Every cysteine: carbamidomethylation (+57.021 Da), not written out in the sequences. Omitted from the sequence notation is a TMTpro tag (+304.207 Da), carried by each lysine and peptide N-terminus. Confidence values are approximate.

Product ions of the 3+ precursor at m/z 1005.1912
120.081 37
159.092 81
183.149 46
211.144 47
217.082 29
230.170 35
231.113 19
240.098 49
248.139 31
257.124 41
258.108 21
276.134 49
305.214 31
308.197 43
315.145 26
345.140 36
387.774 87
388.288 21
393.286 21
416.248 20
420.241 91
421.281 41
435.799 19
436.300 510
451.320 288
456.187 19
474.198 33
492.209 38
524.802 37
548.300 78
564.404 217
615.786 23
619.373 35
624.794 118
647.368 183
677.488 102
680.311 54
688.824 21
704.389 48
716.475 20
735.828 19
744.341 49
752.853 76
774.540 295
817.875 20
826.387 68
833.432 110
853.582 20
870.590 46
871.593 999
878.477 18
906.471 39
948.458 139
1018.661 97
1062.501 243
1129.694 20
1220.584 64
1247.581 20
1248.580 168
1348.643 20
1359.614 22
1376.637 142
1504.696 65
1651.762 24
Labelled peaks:
y1 +K: 451.320
y2 +L: 564.404
y3 +L: 677.488
y4 +P: 774.540
y4++: 387.774
y5 +P: 871.593
y5++: 436.300
y6 +F: 1018.661
b1 +D: 420.241
b2 +Q: 548.300
b3 +V: 647.368
b4 +G: 704.389
b5 +E: 833.432
b6 +D: 948.458
b7 +N: 1062.501
b8 +W: 1248.580
b9 +Q: 1376.637
b10 +Q: 1504.696
b11 +F: 1651.762
y7-NH3: 1129.694
b9-NH3: 1359.614
a3: 619.373
a8: 1220.584
a9: 1348.643
int(PL-CO): 183.149
int(PL): 211.144
int(SE): 217.082
int(EQ-H2O): 240.098
int(QF-CO): 248.139
int(QQ): 257.124
int(EQ): 258.108
int(QF): 276.134
int(PPL): 308.197
int(WQ): 315.145
int(SEQ): 345.140
int(PPLL): 421.281
int(QFSE): 492.209
imm(F): 120.081
imm(W): 159.092
tag ion: 305.214
Top candidate: DQVGEDNWQQFSEQFPPLLK
Probability correct: 0.99
Modified residues: only the fixed ones; Formula: C125[13C]14H207N29[15N]4O41; Precursor mass error: +1.3 ppm; Bonds covered: 17 of 19; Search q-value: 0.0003; Taxon: Homo sapiens; Residues the ladder does not order: S12-Q14

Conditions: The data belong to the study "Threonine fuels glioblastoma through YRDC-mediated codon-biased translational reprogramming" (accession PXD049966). The sample material stems from Homo sapiens. Cell pellets lysed in NP-40 buffer with protease and phosphatase inhibitors; 50 µg protein trypsin-digested, TMTpro labelled, fractionated, and analysed on an Orbitrap Fusion Lumos with MS2 acquisition. Sample conditions: strain: GSC456; material: glioblastoma stem cells; health: glioblastoma; fraction: 04. Proteolysis was carried out with trypsin. Precursors were fragmented using HCD; instrument: Orbitrap Fusion Lumos.